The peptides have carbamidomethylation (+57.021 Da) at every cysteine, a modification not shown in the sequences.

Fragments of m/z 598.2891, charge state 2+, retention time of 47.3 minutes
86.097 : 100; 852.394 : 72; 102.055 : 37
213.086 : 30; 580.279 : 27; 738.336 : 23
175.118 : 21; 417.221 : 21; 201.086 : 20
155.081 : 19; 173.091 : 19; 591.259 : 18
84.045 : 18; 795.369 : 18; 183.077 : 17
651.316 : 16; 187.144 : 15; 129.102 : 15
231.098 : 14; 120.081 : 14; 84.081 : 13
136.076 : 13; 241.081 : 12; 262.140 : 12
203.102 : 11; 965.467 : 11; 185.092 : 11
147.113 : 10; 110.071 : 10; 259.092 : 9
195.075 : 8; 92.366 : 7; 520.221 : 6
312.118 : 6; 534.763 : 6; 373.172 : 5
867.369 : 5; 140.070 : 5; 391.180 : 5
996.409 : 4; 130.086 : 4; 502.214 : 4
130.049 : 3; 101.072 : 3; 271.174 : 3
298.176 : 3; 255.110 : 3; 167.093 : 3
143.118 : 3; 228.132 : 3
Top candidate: ETIGGSAYGGQR (confidence 99%)
Monoisotopic mass: 1194.5629 Da | Matched intensity: 56% | Backbone bonds with an ion: 7 of 11 | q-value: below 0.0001 | Precursor neutral mass: 1194.564 Da | Residues the ladder does not order: E1-T2, G5-S6, G9-Q11
What each peak is:
ion	m/z
imm(E-H2O)	84.045
imm(L/I)	86.097
imm(Q)	101.072
a1	102.055
imm(Y)	136.076
y1	175.118
a2	203.102
b2-H2O	213.086
internal IGG	228.132
b2	231.098
y4	417.221
y5	580.279
y6	651.316
y8	795.369
y9	852.394
y10	965.467

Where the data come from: Sample origin: Glycine max. Sample conditions: material: leaf; setting: growth chamber, vermiculite; time: 28 days after planting. The protease used was trypsin. Analysis was carried out on Q Exactive HF.